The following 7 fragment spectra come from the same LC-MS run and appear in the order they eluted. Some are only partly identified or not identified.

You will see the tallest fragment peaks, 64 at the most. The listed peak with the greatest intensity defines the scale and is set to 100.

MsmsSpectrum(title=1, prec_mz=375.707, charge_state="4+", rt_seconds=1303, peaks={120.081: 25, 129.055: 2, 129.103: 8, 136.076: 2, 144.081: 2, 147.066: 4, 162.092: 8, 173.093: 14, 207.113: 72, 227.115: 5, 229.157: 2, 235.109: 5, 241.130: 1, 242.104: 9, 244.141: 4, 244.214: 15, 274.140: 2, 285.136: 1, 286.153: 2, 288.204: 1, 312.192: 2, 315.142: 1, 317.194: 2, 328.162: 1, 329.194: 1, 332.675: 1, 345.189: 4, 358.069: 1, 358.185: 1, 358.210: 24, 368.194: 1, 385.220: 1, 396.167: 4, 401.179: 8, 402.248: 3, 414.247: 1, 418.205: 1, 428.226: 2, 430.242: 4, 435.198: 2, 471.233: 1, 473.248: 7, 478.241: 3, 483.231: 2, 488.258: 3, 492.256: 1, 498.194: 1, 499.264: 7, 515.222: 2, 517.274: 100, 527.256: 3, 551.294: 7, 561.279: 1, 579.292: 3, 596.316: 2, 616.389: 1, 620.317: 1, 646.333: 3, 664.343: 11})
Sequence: no peptide assigned

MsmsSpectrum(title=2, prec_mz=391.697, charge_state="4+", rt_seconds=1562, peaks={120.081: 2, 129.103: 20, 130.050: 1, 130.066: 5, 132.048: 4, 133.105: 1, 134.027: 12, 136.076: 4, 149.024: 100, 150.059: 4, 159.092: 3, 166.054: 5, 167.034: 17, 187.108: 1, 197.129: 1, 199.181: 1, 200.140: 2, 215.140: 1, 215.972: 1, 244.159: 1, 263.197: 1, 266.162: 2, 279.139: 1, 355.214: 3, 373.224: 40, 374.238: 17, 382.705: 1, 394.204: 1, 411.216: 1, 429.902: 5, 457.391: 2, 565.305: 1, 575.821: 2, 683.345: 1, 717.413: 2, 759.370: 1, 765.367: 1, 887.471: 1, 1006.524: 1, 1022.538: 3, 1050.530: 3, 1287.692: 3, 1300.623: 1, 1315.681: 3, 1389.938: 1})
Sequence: none found

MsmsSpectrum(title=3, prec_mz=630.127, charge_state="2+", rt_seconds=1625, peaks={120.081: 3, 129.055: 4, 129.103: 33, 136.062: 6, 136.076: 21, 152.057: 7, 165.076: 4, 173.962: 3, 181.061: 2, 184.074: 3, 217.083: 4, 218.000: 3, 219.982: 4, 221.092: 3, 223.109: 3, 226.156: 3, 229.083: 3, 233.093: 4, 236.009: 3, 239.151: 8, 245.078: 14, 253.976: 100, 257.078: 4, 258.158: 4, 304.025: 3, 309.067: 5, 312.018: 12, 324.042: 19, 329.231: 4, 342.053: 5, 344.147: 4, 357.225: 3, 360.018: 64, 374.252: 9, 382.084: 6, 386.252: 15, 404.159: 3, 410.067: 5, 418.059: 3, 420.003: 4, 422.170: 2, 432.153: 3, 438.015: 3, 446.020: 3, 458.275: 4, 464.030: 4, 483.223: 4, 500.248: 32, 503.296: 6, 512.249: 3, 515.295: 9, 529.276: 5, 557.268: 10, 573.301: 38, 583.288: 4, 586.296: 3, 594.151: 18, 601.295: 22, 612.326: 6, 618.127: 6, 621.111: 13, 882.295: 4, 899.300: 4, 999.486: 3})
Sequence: no reliable match

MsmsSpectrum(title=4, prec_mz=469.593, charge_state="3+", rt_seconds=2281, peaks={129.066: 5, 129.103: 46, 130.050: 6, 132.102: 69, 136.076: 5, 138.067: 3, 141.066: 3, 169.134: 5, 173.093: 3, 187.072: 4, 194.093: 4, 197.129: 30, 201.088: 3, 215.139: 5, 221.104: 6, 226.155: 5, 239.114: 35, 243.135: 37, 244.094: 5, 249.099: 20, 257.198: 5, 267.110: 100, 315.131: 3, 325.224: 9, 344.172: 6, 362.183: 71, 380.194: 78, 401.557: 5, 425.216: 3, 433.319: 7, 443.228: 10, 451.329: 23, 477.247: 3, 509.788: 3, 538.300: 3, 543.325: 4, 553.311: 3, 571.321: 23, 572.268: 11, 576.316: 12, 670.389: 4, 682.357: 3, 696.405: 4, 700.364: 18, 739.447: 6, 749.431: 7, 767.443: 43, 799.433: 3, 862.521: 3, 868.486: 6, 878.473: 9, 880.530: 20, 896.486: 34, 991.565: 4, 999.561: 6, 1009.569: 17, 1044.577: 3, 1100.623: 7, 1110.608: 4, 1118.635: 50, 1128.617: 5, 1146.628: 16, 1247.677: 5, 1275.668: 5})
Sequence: HEIPVKKGEGAEL
Chance of being right: 98%
Modifications: none
Cleavages seen: 8 of 12
Protein's organism: Homo sapiens
Order not shown by the fragments: H1-E2, K6-E9
Labelled peaks: 132.10 y1, 267.11 b2, 380.19 b3, 477.25 b4, 576.32 b5, 509.79 b9++, 538.30 b10++, 1146.63 b11, 1275.67 b12, 243.14 y2-H2O, 1009.57 y10-H2O, 249.10 b2-H2O, 362.18 b3-H2O, 1128.62 b11-H2O, 239.11 a2, 1118.64 a11, 1247.68 a12, 129.07 internal GA, 169.13 internal PV-CO, 173.09 internal AE-CO, 187.07 internal GE, 197.13 internal PV, 201.09 internal AE, 244.09 internal GEG, 257.20 internal KK, 315.13 internal GEGA, 325.22 internal PVK

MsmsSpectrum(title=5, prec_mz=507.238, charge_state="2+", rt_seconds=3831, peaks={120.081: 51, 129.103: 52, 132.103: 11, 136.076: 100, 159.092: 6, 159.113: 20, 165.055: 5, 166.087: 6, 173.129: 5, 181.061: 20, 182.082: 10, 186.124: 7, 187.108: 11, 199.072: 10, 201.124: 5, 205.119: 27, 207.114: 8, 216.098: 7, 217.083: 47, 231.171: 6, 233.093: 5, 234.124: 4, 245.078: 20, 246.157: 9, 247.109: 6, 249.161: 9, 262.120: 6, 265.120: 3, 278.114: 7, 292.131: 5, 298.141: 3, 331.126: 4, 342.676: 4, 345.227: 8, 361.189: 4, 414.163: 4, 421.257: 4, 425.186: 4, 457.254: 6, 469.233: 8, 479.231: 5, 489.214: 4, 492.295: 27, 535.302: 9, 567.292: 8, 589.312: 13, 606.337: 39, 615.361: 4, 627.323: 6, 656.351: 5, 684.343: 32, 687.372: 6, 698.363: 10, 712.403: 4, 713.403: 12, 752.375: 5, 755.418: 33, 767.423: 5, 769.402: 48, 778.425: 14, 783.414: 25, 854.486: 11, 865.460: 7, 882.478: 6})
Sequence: DEYNFVRA
Chance of being right: 95%
Modifications: none
Cleavages seen: 5 of 7
Protein's organism: Homo sapiens
Order not shown by the fragments: D1-E2, R7-A8
Labelled peaks: 246.16 y2, 345.23 y3, 492.30 y4, 606.34 y5, 769.40 y6, 245.08 b2, 589.31 y5-NH3, 752.38 y6-NH3, 217.08 a2, 234.12 internal NF-CO, 262.12 internal NF, 278.11 internal YN, 361.19 internal NFV, 425.19 internal YNF, 120.08 immonium F, 136.08 immonium Y

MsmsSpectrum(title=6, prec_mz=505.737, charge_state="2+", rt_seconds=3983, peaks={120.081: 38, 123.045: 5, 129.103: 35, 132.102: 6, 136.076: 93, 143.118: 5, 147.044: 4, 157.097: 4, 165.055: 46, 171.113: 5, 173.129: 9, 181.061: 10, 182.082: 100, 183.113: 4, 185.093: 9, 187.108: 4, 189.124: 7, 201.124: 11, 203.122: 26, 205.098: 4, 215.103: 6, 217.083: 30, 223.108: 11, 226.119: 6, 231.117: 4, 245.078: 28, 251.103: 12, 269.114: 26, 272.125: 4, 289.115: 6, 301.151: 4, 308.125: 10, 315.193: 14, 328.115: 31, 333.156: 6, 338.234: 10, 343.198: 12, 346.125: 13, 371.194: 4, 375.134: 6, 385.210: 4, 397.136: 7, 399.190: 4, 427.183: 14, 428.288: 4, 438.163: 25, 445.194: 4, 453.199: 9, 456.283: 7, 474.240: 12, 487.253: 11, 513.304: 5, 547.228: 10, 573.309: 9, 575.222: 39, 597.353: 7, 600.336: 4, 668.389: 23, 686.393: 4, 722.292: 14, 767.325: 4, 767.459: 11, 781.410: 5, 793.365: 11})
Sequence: DETVLPSSY
Chance of being right: 95%
Modifications: none
Cleavages seen: 6 of 8
Order not shown by the fragments: D1-E2, P6-S7
Labelled peaks: 182.08 y1, 269.11 y2, 453.20 y4, 245.08 b2, 346.13 b3, 445.19 b4, 251.10 y2-H2O, 328.12 b3-H2O, 427.18 b4-H2O, 217.08 a2, 272.13 internal PSS, 385.21 internal LPSS, 136.08 immonium Y
Further peaks fit a co-eluting peptide: MVKDVIGSY (2+), giving 231.12 b2, 474.24 b4, 573.31 b5, 686.39 b6, 781.41 y7

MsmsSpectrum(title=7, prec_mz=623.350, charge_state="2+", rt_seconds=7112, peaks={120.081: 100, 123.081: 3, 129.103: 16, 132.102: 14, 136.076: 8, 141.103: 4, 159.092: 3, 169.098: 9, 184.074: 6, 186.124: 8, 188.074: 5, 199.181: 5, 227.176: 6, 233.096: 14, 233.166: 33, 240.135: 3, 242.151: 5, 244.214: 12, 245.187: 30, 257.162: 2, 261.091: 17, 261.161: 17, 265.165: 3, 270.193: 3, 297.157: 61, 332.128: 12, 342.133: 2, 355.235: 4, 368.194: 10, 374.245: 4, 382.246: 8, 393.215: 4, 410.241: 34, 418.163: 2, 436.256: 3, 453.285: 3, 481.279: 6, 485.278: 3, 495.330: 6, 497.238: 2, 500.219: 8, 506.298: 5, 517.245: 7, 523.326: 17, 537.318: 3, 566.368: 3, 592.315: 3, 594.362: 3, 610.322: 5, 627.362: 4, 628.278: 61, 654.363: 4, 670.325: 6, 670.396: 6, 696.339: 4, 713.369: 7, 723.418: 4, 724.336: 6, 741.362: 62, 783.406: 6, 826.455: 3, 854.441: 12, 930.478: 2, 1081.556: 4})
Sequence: MEAPAQLLFLL
Chance of being right: 99%
Modifications: none
Cleavages seen: 8 of 10
Order not shown by the fragments: M1-E2, P4-A5
Labelled peaks: 132.10 y1, 245.19 y2, 261.09 b2, 332.13 b3, 500.22 b5, 628.28 b6, 741.36 b7, 854.44 b8, 227.18 y2-H2O, 374.25 y3-H2O, 724.34 b7-NH3, 233.10 a2, 713.37 a7, 826.46 a8, 141.10 internal AP-CO, 169.10 internal AP, 233.17 internal LF-CO, 240.14 internal APA, 242.15 internal QL, 261.16 internal LF, 297.16 internal PAQ, 355.24 internal QLL, 368.19 internal APAQ, 410.24 internal PAQL, 523.33 internal PAQLL, 670.40 internal PAQLLF, 120.08 immonium F

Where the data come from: Sample from Homo sapiens. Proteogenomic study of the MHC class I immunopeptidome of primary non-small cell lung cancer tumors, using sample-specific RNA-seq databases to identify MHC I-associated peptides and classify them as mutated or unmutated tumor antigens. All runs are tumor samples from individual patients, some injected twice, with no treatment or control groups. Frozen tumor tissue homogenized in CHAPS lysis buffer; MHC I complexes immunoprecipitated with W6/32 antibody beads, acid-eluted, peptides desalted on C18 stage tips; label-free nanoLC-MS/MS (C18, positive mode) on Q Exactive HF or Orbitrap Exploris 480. The workflow contained no protease digestion step.